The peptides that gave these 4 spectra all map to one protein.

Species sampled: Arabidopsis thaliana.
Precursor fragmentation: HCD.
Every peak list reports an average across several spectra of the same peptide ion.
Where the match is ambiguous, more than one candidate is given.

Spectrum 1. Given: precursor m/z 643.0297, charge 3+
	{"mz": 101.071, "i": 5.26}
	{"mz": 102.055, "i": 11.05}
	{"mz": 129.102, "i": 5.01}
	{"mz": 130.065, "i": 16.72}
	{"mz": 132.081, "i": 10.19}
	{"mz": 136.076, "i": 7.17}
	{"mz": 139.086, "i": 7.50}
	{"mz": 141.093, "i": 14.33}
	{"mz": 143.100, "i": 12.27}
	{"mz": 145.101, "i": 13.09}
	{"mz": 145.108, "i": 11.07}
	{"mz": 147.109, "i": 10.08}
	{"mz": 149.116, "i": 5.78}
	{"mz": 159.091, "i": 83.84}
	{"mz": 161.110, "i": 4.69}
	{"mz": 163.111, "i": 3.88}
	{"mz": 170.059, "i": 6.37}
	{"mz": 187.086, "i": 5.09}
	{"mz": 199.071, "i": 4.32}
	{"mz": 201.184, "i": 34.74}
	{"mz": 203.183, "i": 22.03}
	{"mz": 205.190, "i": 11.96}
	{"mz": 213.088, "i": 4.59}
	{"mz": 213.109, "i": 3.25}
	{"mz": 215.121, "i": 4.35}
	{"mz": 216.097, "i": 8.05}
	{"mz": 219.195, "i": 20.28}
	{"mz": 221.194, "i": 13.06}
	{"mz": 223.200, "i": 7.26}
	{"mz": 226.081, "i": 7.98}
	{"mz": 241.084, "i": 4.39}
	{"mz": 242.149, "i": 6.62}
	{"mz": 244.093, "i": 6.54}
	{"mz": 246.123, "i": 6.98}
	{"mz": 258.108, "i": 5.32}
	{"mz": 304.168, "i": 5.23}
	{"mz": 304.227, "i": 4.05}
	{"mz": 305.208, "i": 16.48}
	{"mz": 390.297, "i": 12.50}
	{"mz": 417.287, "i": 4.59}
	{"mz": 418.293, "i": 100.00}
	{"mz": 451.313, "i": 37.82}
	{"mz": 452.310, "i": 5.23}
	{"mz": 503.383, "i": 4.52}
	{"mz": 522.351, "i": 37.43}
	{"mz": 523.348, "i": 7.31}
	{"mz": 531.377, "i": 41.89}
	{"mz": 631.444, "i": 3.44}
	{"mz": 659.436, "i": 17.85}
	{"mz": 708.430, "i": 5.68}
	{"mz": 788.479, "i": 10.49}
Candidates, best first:
1) [iTRAQ8plex]-IIQETNESWAK[iTRAQ8plex] (confident, 99%)
Fragment ions: [(451.313, "y1 +K[iTRAQ8plex]"), (522.351, "y2 +A"), (708.430, "y3 +W"), (418.293, "b1 +[iTRAQ8plex]-I"), (531.377, "b2 +I"), (659.436, "b3 +Q"), (788.479, "b4 +E"), (390.297, "a1"), (503.383, "a2"), (631.444, "a3"), (216.097, "internal TN"), (226.081, "internal NE-H2O"), (242.149, "internal IQ"), (244.093, "internal NE"), (258.108, "internal QE"), (101.071, "Imm-Q"), (102.055, "Imm-E"), (159.091, "Imm-W"), (305.208, "whole tag"), (452.310, "y1 isotope"), (523.348, "y2 isotope")]

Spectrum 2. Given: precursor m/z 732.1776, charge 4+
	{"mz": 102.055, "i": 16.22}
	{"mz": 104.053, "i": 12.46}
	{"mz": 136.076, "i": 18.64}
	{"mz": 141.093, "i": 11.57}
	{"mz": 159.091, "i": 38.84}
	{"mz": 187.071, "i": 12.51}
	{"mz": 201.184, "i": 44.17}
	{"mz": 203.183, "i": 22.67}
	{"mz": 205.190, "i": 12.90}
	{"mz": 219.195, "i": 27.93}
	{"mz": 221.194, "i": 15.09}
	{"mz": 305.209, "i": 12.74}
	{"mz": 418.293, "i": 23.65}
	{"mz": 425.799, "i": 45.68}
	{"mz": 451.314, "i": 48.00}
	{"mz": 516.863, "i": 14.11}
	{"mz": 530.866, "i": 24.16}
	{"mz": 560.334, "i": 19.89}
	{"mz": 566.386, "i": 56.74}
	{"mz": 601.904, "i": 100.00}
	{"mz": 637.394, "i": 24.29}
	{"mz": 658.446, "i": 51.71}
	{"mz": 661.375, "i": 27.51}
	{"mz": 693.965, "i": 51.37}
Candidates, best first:
1) [iTRAQ8plex]-IK[iTRAQ8plex]PLAALAMIDEGELDWK[iTRAQ8plex] (confident, 99%)
Fragment ions: [(451.314, "y1 +K[iTRAQ8plex]"), (637.394, "y2 +W"), (418.293, "b1 +[iTRAQ8plex]-I"), (425.799, "b2++ +K[iTRAQ8plex]"), (530.866, "b4++ +PL"), (566.386, "b5++ +A"), (601.904, "b6++ +A"), (658.446, "b7++ +L"), (693.965, "b8++ +A"), (187.071, "internal EG"), (102.055, "Imm-E"), (104.053, "Imm-M"), (159.091, "Imm-W"), (305.209, "whole tag")]

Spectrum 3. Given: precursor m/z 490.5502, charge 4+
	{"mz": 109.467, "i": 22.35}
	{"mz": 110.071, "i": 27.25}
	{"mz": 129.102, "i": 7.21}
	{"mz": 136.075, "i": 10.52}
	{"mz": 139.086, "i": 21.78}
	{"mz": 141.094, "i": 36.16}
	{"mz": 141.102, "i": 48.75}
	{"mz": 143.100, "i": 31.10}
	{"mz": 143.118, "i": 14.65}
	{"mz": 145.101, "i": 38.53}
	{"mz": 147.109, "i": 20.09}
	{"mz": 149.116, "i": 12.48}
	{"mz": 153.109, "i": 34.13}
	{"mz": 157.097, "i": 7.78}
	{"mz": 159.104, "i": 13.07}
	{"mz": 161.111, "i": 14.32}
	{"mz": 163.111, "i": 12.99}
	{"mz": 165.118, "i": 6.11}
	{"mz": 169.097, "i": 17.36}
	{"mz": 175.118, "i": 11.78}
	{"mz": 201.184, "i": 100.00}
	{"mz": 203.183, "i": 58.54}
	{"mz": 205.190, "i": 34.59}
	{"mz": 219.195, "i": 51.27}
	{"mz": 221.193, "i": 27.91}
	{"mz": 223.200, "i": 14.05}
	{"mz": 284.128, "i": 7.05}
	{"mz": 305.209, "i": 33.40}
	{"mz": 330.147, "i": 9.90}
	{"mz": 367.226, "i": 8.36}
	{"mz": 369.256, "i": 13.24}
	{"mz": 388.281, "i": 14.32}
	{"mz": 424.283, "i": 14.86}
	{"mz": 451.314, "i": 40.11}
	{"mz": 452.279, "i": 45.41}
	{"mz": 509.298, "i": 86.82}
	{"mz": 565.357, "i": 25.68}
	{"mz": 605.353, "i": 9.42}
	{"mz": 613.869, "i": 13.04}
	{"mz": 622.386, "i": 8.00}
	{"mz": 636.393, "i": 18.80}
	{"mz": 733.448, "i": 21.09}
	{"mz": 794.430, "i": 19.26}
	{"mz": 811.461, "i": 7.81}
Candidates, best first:
1) [iTRAQ8plex]-FGLGDK[iTRAQ8plex]PANK[iTRAQ8plex] (confident, 99%)
Fragment ions: [(451.314, "y1 +K[iTRAQ8plex]"), (565.357, "y2 +N"), (636.393, "y3 +A"), (733.448, "y4 +P"), (367.226, "y4++"), (452.279, "b1 +[iTRAQ8plex]-F"), (509.298, "b2 +G"), (622.386, "b3 +L"), (794.430, "b5 +GD"), (613.869, "b6++ +K[iTRAQ8plex]"), (605.353, "b6-NH3++"), (424.283, "a1"), (305.209, "whole tag")]

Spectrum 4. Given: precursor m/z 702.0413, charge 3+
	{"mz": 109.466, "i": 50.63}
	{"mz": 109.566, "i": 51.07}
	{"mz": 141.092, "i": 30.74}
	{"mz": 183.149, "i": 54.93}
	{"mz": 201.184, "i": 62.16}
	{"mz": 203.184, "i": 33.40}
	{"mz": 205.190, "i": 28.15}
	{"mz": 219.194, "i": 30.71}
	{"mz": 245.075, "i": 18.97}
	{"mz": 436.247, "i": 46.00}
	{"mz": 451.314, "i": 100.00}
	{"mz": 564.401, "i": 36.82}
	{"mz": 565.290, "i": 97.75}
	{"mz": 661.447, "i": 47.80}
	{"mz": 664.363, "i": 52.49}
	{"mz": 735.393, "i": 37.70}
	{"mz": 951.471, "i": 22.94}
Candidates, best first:
1) [iTRAQ8plex]-MEVATDEDFTPIK[iTRAQ8plex] (confident, 99%)
Fragment ions: [(451.314, "y1 +K[iTRAQ8plex]"), (564.401, "y2 +I"), (661.447, "y3 +P"), (436.247, "b1 +[iTRAQ8plex]-M"), (565.290, "b2 +E"), (664.363, "b3 +V"), (735.393, "b4 +A"), (951.471, "b6 +TD"), (245.075, "internal DE")]

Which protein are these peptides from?
Soluble inorganic pyrophosphatase 6, chloroplastic (PPA6, Q9LXC9).

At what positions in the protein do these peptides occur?
MEVATDEDFTPIK (119-131), IKPLAALAMIDEGELDWK (195-212), FGLGDKPANK (261-270), IIQETNESWAK (276-286).

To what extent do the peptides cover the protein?
52 of 300 amino acid residues (17%).